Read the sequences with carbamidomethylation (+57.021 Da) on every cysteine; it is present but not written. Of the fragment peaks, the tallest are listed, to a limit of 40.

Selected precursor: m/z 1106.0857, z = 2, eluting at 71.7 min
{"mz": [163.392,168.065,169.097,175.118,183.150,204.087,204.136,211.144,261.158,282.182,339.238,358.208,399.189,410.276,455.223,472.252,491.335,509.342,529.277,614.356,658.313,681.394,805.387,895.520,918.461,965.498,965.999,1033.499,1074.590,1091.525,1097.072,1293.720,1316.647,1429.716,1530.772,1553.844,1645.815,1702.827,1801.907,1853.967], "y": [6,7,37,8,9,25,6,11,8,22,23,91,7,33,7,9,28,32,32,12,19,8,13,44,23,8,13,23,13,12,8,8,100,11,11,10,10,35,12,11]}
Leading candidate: APIKVGDTLPSVDLFEGNPGGK
Reliability: 0.99
Mods: none
Precursor error: -0.7 ppm
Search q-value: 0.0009
Observed mass: 2210.157 Da
Order not fixed by the main ion series: A1-P2, P10-V12, G21-K22
Annotation: b2 = 169.097, internal-PI-CO = 183.150, y2 = 204.136, internal-PI = 211.144, y3 = 261.158, b3 = 282.182, internal-PIK = 339.238, y4 = 358.208, internal-PSVD = 399.189, b4 = 410.276, y5-NH3 = 455.223, y5 = 472.252, b5-H2O = 491.335, b5 = 509.342, y6 = 529.277, y7 = 658.313, b7 = 681.394, y8 = 805.387, b9 = 895.520, y9 = 918.461, y19++ = 965.498, y19++ isotope = 965.999, y10 = 1033.499, p-H2O++ = 1097.072, b13 = 1293.720, y13 = 1316.647, y14 = 1429.716, y15 = 1530.772, b15 = 1553.844, y16 = 1645.815, y17 = 1702.827, y18 = 1801.907, b18 = 1853.967

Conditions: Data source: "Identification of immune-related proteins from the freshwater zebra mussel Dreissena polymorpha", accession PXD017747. This sample is of Dreissena polymorpha origin. The proteins underwent trypsin digestion. Spectrometer: Q Exactive HF.